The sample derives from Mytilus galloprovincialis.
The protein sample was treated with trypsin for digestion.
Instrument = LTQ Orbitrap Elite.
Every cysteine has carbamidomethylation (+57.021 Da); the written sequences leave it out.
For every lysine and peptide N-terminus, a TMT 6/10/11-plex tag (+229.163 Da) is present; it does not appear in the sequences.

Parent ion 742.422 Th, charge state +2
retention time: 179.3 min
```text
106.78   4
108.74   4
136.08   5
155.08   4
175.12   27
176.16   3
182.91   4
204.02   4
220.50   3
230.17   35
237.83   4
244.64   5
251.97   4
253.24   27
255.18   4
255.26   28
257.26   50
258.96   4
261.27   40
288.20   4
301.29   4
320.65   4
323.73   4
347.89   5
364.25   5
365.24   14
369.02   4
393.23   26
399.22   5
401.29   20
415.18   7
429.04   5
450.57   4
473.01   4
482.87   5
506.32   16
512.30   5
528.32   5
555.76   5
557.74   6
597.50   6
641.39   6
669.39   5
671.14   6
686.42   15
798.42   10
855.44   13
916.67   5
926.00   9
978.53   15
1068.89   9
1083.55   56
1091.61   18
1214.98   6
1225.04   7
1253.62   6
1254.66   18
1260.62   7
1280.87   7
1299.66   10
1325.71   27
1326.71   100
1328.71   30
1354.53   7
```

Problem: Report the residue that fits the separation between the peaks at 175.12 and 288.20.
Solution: The gap is 113.08, which matches leucine or isoleucine (L/I), residue mass 113.08.

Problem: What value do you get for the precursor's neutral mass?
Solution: First m/z − 1.00728, then × 2: 1482.829 Da.

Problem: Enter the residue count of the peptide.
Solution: A total of 10 residues.

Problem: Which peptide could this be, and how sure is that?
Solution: YIYEGLDLLR
Estimated confidence: near certain

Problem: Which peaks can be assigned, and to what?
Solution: 136.08 is imm Y, 175.12 is y1+, 230.17 is tag ion, 288.20 is y2+, 365.24 is a1+, 393.23 is b1+, 399.22 is internal GLDL, 401.29 is y3+, 415.18 is internal EGLD, 506.32 is b2+, 641.39 is a3+, 669.39 is b3+, 686.42 is y6+, 798.42 is b4+, 855.44 is b5+, 978.53 is y8+, 1083.55 is b7+, 1091.61 is y9+